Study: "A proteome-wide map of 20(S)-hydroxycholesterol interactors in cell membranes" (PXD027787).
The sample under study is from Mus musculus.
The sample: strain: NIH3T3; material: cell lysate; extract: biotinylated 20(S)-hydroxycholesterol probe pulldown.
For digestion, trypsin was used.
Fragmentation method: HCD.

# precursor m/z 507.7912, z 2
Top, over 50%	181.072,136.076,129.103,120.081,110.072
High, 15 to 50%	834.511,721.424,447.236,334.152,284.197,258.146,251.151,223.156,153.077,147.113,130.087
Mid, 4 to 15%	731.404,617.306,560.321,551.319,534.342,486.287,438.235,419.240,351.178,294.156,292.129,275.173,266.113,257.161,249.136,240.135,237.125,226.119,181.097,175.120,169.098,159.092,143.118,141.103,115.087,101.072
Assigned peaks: {"Imm-Q": 101.072, "Imm-H": 110.072, "y(1)-H2O": 129.103, "y(1)-NH3": 130.087, "Imm-Y": 136.076, "y(1)": 147.113, "a(1)": 153.077, "b(1)": 181.072, "y(2)-H2O": 257.161, "y(2)-NH3": 258.146, "y(2)": 275.173, "internal-LGL": 284.197, "internal-YQ": 292.129, "b(2)": 294.156, "b(3)": 351.178, "y(3)": 438.235, "y(4)": 551.319, "y(6)": 721.424, "y(7)": 834.511}
Interpretation: [+43.0058]-HLGLLYQK
Assignment confidence: fairly confident, 90%
Alternative assignments: n/a
Modified residues: carbamylation on the N-terminus
Theoretical neutral mass: 1013.5658 Da
Precursor error: +2.0 ppm
Share of listed intensity explained: 63%
Bonds covered: 7 of 7
Source protein: Mesothelin (Msln, Q61468)
Residues: 474-481
Order not fixed by the main ion series: none